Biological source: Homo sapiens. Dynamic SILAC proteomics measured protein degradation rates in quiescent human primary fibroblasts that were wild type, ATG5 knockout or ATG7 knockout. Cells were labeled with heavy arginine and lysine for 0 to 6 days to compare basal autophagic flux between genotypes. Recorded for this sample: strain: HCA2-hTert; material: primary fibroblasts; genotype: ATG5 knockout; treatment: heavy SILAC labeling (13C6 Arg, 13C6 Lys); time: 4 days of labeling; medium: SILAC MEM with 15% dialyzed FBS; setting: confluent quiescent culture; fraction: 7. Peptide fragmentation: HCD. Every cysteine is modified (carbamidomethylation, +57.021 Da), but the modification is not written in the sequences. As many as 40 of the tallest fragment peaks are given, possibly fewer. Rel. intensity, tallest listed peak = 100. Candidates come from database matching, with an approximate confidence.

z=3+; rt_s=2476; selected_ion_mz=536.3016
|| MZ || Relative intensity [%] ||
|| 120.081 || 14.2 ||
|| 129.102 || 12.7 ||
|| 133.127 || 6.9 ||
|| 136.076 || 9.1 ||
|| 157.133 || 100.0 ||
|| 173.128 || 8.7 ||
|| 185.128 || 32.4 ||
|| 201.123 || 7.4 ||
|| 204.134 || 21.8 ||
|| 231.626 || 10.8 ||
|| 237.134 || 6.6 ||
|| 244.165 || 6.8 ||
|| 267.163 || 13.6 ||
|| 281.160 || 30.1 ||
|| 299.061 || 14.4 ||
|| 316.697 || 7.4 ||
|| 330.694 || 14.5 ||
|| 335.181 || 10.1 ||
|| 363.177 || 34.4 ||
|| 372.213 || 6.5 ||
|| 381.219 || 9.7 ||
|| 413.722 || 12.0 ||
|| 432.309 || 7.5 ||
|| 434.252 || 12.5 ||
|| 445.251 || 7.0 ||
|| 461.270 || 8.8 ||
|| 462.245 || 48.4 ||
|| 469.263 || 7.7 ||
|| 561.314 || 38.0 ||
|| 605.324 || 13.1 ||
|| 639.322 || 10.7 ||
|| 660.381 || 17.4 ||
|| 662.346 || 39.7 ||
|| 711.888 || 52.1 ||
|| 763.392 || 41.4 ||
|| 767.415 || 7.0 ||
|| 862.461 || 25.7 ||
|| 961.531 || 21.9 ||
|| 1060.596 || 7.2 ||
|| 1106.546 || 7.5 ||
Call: ALPGAHVVVTGGSSGIGK
Assignment confidence: 99%
Modifications: none
Molecular formula: C70H119N21O22
Calculated mass: 1605.8839 Da
Bonds covered: 9 of 17
Protein: 3-ketodihydrosphingosine reductase (KDSR, Q06136)
Location: 29-46
Observed mass: 1605.883 Da
Stretches of unproven order: A1-L2, P3-H6, G12-S13, S14-I16, G17-K18
Peak annotations: 129.102 y1-H2O; 157.133 a2; 173.128 internal VT-CO; 185.128 b2; 201.123 internal VT; 204.134 y2; 237.134 internal HV; 363.177 internal PGAH; 461.270 y5; 462.245 internal PGAHV; 561.314 internal PGAHVV; 605.324 y7; 662.346 y8; 711.888 y16²⁺; 763.392 y9; 862.461 y10; 961.531 y11; 1060.596 y12